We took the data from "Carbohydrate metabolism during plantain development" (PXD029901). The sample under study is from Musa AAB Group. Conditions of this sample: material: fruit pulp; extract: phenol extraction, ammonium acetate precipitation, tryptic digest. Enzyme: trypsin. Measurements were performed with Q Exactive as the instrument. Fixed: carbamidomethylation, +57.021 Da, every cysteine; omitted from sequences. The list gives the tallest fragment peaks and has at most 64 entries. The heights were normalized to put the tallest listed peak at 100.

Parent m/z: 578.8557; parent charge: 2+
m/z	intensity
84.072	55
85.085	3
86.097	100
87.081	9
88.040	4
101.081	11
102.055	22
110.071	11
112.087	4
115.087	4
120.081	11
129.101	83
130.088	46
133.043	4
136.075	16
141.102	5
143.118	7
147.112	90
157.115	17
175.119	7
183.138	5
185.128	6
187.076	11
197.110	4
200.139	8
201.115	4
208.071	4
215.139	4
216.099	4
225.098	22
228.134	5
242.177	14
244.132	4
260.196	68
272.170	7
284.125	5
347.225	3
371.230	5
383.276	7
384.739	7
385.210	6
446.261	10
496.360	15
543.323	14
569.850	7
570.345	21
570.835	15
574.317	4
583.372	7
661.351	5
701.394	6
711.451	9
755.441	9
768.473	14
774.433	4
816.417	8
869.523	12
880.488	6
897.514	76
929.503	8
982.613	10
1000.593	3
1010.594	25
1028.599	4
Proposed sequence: RLLLSQGELK
Estimated confidence: firm
Theoretical neutral mass: 1155.6976 Da; Bonds covered: 8 of 9; Protein: 4-alpha-glucanotransferase (GSMUA_78630.1, A0A804I688); Protein positions: 204-213; Measured neutral mass: 1155.697 Da
Ions assigned:
86.10,imm. L/I
147.11,y1
129.10,y1-H2O
897.51,b8
260.20,y2
130.09,y1-NH3
1010.59,b9
102.06,imm. E
570.35,precursor-NH3++
496.36,b4
768.47,b7
869.52,a8
446.26,y4
711.45,b6
569.85,precursor-H2O++
384.74,b7++
383.28,b3
880.49,b8-NH3
661.35,y6
371.23,y3-H2O
574.32,y5
112.09,imm. R-NH3
216.10,int. SQ
774.43,y7
347.23,b6-H2O++
1000.59,y9